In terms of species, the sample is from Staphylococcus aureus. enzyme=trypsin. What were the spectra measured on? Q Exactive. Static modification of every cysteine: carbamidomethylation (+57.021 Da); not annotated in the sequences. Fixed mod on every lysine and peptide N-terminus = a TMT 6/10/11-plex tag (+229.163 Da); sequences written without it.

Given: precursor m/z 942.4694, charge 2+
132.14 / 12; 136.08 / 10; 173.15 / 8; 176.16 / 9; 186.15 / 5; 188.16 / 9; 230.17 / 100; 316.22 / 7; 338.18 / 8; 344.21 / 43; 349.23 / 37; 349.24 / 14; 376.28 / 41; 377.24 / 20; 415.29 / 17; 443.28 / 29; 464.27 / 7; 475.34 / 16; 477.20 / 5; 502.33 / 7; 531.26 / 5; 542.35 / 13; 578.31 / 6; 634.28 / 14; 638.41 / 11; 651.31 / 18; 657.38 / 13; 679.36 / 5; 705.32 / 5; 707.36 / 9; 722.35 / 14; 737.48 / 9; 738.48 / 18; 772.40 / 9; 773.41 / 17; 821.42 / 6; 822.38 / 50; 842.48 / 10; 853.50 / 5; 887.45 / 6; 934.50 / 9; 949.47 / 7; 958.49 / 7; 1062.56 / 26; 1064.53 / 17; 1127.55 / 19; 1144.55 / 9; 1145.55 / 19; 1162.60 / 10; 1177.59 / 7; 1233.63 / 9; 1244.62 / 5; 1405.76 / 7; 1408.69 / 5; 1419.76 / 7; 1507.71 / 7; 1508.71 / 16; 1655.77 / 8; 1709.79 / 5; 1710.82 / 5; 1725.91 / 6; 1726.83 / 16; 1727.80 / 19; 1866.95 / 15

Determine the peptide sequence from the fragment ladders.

Since the precursor at m/z 942.4694 has charge 2+, its neutral mass is 1882.924 Da.

In the y series, reading runs from the C-terminus and begins at water plus a proton (19.018):
y(n) 651.31: +632.29 = a gap, left open
y(n) 722.35: +71.04 = A
y(n) 821.42: +99.07 = V
y(n) 949.47: +128.05 = Q
y(n) 1062.56: +113.09 = L/I
y(n) 1177.59: +115.03 = D
y(n) 1507.71: +330.12 = a gap, left open
Whole peptide (MH+) minus the last y ion: 376.22 = F with the terminal +229.16

b series, N-terminal end first, starting from the mass of a proton (1.007):
b1 377.24: +376.23 = F with the terminal +229.16
b2 464.27: +87.03 = S
b3 578.31: +114.04 = N
b4 707.36: +129.05 = E
b5 822.38: +115.02 = D
b(n) 1162.60: +340.22 = a gap, left open
b(n) 1233.63: +71.03 = A
MH+ less water exceeds the last b ion by 632.29, corresponding to a gap, left open

Putting the steps together: FSNEDLQVA(632.29 Da). This is not a full sequence. Read L as L or I.

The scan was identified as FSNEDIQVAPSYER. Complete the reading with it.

Gap 632.29 -> PSYER (632.292)
Peptide mass: 1882.926 Da (calculated).

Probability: 99%
Fragment assignments: 230.17 -> tag ion; 822.38 -> b5; 1062.56 -> y9; 377.24 -> b1; 651.31 -> y5; 634.28 -> y5-NH3; 722.35 -> y6; 349.24 -> a1; 1162.60 -> b8; 136.08 -> Imm-Y; 1233.63 -> b9; 707.36 -> b4; 1177.59 -> y10; 464.27 -> b2; 1507.71 -> y13; 949.47 -> y8; 578.31 -> b3; 821.42 -> y7; 705.32 -> y6-NH3; 679.36 -> a4; 477.20 -> int(PSYE)